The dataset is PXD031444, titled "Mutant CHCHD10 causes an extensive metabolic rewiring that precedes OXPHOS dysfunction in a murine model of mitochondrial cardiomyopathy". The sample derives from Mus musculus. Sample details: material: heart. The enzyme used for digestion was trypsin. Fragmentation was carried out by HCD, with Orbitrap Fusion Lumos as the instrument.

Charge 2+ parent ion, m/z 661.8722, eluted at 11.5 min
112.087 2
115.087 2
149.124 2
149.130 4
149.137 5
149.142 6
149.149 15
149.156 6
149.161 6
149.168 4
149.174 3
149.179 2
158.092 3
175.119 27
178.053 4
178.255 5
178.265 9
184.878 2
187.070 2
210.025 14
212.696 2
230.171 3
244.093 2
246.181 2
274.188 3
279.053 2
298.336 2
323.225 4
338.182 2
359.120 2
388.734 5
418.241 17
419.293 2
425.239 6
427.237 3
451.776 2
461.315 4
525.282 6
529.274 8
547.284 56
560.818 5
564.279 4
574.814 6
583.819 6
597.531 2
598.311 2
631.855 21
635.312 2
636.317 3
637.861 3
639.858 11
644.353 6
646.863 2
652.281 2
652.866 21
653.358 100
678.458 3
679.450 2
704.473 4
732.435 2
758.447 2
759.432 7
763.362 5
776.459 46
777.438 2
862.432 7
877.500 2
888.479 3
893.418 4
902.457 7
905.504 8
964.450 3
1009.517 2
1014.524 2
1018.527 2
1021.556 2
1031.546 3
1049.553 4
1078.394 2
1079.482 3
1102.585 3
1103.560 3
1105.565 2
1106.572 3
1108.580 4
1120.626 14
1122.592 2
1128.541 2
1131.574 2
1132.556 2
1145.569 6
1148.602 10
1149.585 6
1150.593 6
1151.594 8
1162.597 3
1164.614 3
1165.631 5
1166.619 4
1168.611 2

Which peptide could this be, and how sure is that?
(tmtpro)-RVTDEGSVR
Match confidence: 0.99

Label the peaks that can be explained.
112.09 [immonium R-NH3] | 158.09 [y1-NH3] | 175.12 [y1] | 187.07 [int(EG)] | 274.19 [y2] | 388.73 [b4^2+] | 418.24 [y4] | 461.32 [b1] | 525.28 [b7^2+] | 529.27 [y5-H2O] | 547.28 [y5] | 574.81 [b8^2+] | 652.87 [parent-H2O^2+] | 653.36 [parent-NH3^2+] | 758.45 [b4-H2O] | 759.43 [b4-NH3] | 763.36 [y7] | 776.46 [b4] | 862.43 [y8] | 888.48 [b5-NH3] | 905.50 [b5] | 1021.56 [a7] | 1031.55 [b7-H2O] | 1049.55 [b7]

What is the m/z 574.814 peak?
Ion: b8^2+. m/z: 574.814. Corresponds to the first 8 residues (RVTDEGSV), charge 2+.

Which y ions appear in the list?
y1, y2, y4, y5, y7 and y8.